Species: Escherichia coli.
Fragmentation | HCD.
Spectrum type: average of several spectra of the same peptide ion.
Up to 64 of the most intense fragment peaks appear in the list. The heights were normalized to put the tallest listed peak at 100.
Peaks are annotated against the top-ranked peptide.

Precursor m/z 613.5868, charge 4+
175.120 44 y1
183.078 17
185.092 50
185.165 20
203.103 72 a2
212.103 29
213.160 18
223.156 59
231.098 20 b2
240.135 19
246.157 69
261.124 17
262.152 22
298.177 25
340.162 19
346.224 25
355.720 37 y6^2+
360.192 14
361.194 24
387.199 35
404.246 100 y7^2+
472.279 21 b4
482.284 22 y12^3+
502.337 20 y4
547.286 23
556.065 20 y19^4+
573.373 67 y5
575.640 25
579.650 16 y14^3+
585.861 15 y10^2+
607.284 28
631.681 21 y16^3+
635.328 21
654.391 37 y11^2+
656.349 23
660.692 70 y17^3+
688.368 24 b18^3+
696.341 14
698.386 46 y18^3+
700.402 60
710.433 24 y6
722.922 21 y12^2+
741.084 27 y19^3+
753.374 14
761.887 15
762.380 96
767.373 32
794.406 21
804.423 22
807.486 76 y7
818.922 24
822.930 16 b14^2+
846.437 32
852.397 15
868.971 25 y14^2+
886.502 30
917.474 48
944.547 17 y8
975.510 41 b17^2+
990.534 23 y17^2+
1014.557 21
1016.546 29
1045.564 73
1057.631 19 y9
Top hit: TEKLSGVYEHHILHPHALLTR
P(correct): 0.99
PTMs: none; Formula: C111H175N33O30; Theoretical neutral mass: 2450.3183 Da; Intensity explained: 45%; Bonds covered: 16 of 20; From protein: Homoserine O-succinyltransferase (metAS, P07623); Location: 161-181; Order not shown by the fragments: T1-E2, G6-V7, Y8-E9, L19-T20